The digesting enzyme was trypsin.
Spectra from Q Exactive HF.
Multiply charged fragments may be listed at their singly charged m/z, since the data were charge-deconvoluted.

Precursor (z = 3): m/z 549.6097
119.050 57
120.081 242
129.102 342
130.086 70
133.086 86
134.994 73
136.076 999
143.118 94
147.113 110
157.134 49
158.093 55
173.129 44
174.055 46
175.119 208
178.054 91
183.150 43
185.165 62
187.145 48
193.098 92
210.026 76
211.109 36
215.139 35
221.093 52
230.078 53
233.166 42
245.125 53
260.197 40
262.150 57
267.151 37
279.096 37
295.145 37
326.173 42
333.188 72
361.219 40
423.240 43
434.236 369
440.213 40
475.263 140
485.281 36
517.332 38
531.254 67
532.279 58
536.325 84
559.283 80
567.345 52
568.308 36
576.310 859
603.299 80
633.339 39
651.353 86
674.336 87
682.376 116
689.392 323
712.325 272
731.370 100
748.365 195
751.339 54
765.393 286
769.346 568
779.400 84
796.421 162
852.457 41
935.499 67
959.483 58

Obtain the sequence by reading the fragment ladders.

The precursor sits at m/z 549.6097 with charge 3+, so the neutral mass is 1645.807 Da.

y ions, from the C-terminus, starting at water plus a proton (19.018):
y1 175.119: +156.101 = R
y2 262.150: +87.031 = S
y3 333.188: +71.038 = A
y4 434.236: +101.048 = T
y6 712.325: +278.089 = maybe D + Y, or F + M, or M + M(+15.99); order not shown
y7 769.346: +57.021 = G
Interval from the last y ion to the full peptide (MH+): 877.47 = an unresolved gap

b fragments, read from the N-terminus, starting with one proton (1.007):
b 423.240: +422.233 = an unresolved gap
b 536.325: +113.085 = L/I
b 651.353: +115.028 = D
b 765.393: +114.040 = N
b 935.499: +170.106 = maybe A + V, or G + L/I; order not shown

Between the cleavages of b 765.393 and y 769.346, by the precursor mass: 113.08 = L/I

Result: [422.233 Da]LDNLG[278.089 Da]TASR, incomplete where a mass is shown. Read L as L or I.

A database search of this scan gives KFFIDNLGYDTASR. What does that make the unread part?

Gap 422.233 -> KFF (422.232)
Gap 278.089 -> YD (278.090)
Its calculated mass is 1645.810 Da, and the precursor gives 1645.807.

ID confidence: very strong, 99%
Peak annotations:
- 120.081: immonium F
- 136.076: immonium Y
- 158.093: y(1)-NH3+
- 175.119: y(1)+
- 193.098: int(GY-CO)
- 221.093: int(GY)
- 230.078: int(DN)
- 245.125: y(2)-NH3+
- 262.150: y(2)+
- 267.151: int(FF-CO)
- 279.096: int(YD)
- 295.145: int(FF)
- 333.188: y(3)+
- 423.240: b(3)+
- 434.236: y(4)+
- 531.254: y(5)-H2O+
- 536.325: b(4)+
- 633.339: b(5)-H2O+
- 651.353: b(5)+
- 712.325: y(6)+
- 748.365: b(6)-NH3+
- 751.339: y(7)-H2O+
- 765.393: b(6)+
- 769.346: y(7)+
- 935.499: b(8)+